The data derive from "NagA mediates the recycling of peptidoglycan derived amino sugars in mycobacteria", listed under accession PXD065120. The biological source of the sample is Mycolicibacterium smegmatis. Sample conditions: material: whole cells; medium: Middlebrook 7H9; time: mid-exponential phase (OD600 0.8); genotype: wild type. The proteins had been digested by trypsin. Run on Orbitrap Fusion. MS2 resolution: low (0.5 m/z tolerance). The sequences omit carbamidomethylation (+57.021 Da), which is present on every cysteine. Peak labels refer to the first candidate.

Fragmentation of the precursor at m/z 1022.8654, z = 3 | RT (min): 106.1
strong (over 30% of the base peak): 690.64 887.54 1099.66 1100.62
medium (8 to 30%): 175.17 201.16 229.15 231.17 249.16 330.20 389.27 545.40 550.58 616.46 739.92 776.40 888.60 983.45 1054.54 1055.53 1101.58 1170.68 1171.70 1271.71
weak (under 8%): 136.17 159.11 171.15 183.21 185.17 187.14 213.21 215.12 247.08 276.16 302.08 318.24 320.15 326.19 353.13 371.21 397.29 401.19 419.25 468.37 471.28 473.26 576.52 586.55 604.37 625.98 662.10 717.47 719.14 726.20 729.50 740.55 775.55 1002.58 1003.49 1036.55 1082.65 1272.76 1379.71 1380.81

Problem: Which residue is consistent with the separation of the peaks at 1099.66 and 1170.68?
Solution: That is a gap of 71.02, so it matches alanine (A) (residue mass 71.04).

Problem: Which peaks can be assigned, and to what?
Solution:
  175.17 y1
  201.16 a2
  229.15 b2
  276.16 y2
  371.21 y3-H2O
  389.27 y3
  471.28 y4-NH3
  473.26 b4-H2O
  545.40 y5
  550.58 y11 2+
  604.37 b5
  616.46 y6
  690.64 b12 2+
  717.47 b6
  729.50 y7
  739.92 b13 2+
  775.55 b14 2+
  887.54 y9
  888.60 y9 M+1
  983.45 b8
  1002.58 y10
  1003.49 y10 M+1
  1036.55 b9-H2O
  1054.54 b9
  1055.53 b9 M+1
  1082.65 y11-NH3
  1099.66 y11
  1100.62 y11 M+1
  1170.68 y12
  1171.70 y12 M+1
  1271.71 y13
  1272.76 y13 M+1
  1379.71 b12
  1380.81 b12 M+1

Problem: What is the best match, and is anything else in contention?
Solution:
  EVFDLLEHAPIDVAVM[Oxidation]TAPDGTLAGVLTR (99%)

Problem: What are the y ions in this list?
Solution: y1, y2, y3, y5, y6, y7, y9, y10, y11, y12 and y13.